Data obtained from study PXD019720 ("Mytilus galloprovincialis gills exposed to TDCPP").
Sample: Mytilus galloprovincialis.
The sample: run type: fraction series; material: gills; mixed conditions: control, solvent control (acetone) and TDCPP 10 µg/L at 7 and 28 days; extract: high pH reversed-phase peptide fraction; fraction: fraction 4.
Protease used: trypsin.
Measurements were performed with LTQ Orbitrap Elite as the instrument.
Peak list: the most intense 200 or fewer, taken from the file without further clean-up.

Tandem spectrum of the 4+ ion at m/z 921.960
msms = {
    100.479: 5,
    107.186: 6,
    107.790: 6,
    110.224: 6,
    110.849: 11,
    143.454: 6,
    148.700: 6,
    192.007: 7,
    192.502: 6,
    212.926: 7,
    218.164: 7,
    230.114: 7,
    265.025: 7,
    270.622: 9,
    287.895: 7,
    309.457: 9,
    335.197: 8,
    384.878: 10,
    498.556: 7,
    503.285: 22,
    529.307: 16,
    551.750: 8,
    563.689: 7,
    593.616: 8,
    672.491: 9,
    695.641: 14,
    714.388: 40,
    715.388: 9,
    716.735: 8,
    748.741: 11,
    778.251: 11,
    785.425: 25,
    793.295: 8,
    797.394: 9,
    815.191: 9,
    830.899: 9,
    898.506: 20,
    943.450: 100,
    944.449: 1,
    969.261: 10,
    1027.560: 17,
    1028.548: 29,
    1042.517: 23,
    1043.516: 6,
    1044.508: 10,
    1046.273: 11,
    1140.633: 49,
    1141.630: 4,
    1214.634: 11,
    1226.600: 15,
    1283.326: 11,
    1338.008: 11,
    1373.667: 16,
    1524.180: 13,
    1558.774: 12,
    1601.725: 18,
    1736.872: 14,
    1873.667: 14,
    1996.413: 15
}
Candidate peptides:
  (+229.16)-IC(+57.02)PNNDVTTQVSQEC(+57.02)LDQNVLELAGQPGVTR (0.90)
Elemental formula: C150[13C]4H255N44[15N]O55S2; Backbone bonds with an ion: 10 of 30; Order taken from the database: I1-C2, P3-N4, N5-D6, T8-S12, Q13-V20, A24-Q26, P27-R31
Ions assigned: 230.114 int. TQ | 503.285 b2 | 529.307 y5 | 714.388 b4 | 715.388 b4+i | 785.425 y8 | 898.506 y9 | 943.450 b6 | 944.449 b6+i | 1027.560 y10 | 1042.517 b7 | 1043.516 b7+i | 1140.633 y11 | 1141.630 y11+i | 1226.600 b9-H2O | 1558.774 b12